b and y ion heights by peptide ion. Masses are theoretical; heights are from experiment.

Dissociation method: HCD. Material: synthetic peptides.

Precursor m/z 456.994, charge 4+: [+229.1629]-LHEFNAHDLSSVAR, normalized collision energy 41
• 175.119	0.512 "y1+"
• 240.660	0.395 "b2++"
• 246.156	0.209 "y2+"
• 305.182	0.488 "b3++"
• 343.254	1.000 "b1+"
• 345.224	0.116 "y3+"
• 378.716	0.256 "b4++"
• 398.535	0.070 "b8+++"
• 432.257	0.326 "y4+"
• 435.737	0.837 "b5++"
• 436.230	0.349 "b9+++"
• 442.733	0.047 "y8++"
• 471.256	0.302 "b6++"
• 480.313	0.674 "b2+"
• 519.289	0.721 "y5+"
• 597.299	0.093 "b8++"
• 609.356	0.419 "b3+"
• 632.373	0.349 "y6+"
• 747.400	0.302 "y7+"
• 756.424	0.116 "b4+"
• 870.467	0.186 "b5+"
• 884.458	0.047 "y8+"
• 941.504	0.116 "b6+"

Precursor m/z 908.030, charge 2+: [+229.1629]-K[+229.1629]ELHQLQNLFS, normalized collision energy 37
• 253.118	0.020 "y2+"
• 547.840	1.000 "b5++"
• 587.428	0.100 "b1+"
• 604.382	0.420 "b6++"
• 668.411	0.380 "b7++"
• 716.471	0.180 "b2+"
• 725.433	0.520 "b8++"
• 781.975	0.100 "b9++"
• 829.555	0.140 "b3+"
• 855.509	0.010 "b10++"
• 966.614	0.120 "b4+"
• 1094.672	0.070 "b5+"
• 1207.756	0.020 "b6+"

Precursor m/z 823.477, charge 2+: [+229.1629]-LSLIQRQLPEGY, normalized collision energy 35
• 182.081	0.130 "y1+"
• 343.254	1.000 "b1+"
• 430.286	0.467 "b2+"
• 465.198	1.000 "y4+"
• 470.811	0.380 "b6++"
• 534.840	0.359 "b7++"
• 543.370	0.641 "b3+"
• 578.282	0.207 "y5+"
• 591.382	0.598 "b8++"
• 639.908	0.120 "b9++"
• 656.454	0.663 "b4+"
• 704.430	0.641 "b10++"
• 732.940	0.261 "b11++"
• 784.513	0.359 "b5+"
• 862.442	0.141 "y7+"
• 990.500	0.174 "y8+"
• 1068.673	0.163 "b7+"
• 1103.584	0.163 "y9+"
• 1181.757	0.283 "b8+"
• 1216.668	0.207 "y10+"
• 1303.700	0.609 "y11+"

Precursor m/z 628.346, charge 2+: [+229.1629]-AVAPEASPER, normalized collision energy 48
• 175.119	0.720 "y1+"
• 301.207	1.000 "b1+"
• 304.162	0.020 "y2+"
• 400.276	0.740 "b2+"
• 401.214	0.190 "y3+"
• 471.313	0.750 "b3+"
• 488.246	0.060 "y4+"
• 559.283	0.260 "y5+"
• 568.366	0.020 "b4+"
• 688.326	0.030 "y6+"
• 697.408	0.230 "b5+"
• 768.445	0.050 "b6+"
• 785.379	0.110 "y7+"
• 855.477	0.020 "b7+"
• 856.416	0.070 "y8+"
• 955.484	0.050 "y9+"

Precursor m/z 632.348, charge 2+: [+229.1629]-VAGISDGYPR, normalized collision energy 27
• 175.119	0.040 "y1+"
• 272.172	0.070 "y2+"
• 329.239	0.260 "b1+"
• 400.276	0.100 "b2+"
• 435.235	0.010 "y3+"
• 457.297	0.030 "b3+"
• 492.257	1.000 "y4+"
• 570.381	0.070 "b4+"
• 657.413	0.020 "b5+"
• 694.315	0.030 "y6+"
• 772.440	0.590 "b6+"
• 864.421	0.050 "y8+"
• 935.458	0.130 "y9+"
• 992.525	0.100 "b8+"

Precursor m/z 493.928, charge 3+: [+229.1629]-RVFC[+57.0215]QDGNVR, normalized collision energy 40
• 175.119	0.900 "y1+"
• 193.639	0.220 "b1++"
• 243.174	0.030 "b2++"
• 274.187	0.110 "y2+"
• 316.708	0.080 "b3++"
• 386.271	0.120 "b1+"
• 388.230	0.040 "y3+"
• 396.723	0.100 "b4++"
• 445.252	1.000 "y4+"
• 460.752	0.120 "b5++"
• 485.340	0.020 "b2+"
• 518.266	0.710 "b6++"
• 546.777	0.350 "b7++"
• 560.279	0.420 "y5+"
• 603.798	0.510 "b8++"
• 632.408	0.100 "b3+"
• 688.337	0.240 "y6+"
• 792.439	0.030 "b4+"
• 848.368	0.170 "y7+"
• 920.497	0.010 "b5+"
• 995.436	0.120 "y8+"
• 1035.524	0.050 "b6+"
• 1092.546	0.050 "b7+"
• 1094.505	0.080 "y9+"
• 1206.589	0.070 "b8+"